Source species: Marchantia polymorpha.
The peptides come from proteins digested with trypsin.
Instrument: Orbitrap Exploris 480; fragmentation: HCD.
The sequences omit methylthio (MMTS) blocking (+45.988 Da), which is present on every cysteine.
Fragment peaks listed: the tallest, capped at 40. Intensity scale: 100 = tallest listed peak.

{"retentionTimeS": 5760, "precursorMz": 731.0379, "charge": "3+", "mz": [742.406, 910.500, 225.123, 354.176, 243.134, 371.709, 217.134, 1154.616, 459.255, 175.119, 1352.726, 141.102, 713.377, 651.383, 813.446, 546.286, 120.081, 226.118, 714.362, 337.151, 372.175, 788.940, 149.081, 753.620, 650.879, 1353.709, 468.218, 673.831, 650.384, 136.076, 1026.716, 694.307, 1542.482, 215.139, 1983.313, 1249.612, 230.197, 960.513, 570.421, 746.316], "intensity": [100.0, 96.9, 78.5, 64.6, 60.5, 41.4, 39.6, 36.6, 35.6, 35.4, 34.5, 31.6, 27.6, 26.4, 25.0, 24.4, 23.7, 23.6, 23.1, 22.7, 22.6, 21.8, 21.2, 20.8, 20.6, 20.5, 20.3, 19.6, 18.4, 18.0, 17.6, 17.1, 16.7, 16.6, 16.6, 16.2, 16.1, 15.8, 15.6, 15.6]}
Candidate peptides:
#1 [Acetyl]-SLENPQQPTPFPAPVSPQSK	fairly high
Mods: acetylation on the N-terminus
Chemical formula: C98H151N25O32
Mass error: -1.7 ppm
Cleavages seen: 9 of 19
Protein: PCI domain-containing protein (Mp_1g05550, A0AAF6ALV2)
Position in protein: 2-21
Protein's organism: Marchantia polymorpha
Observed mass: 2190.092 Da
Residues whose order the peaks leave open: S1-L2, N4-Q7, P8-T9, P10-F11, P14-V15, P17-K20
Annotated peaks:
- immonium F, 120.081
- a2, 215.139
- b2-H2O, 225.123
- internal PQ, 226.118
- b2, 243.134
- internal PQQ, 354.176
- y7++, 371.709
- b3, 372.175
- y4, 459.255
- internal NPQQ, 468.218
- y5, 546.286
- b6-NH3, 694.307
- y7, 742.406
- y8, 813.446
- y9, 910.500
- y11, 1154.616
- y13, 1352.726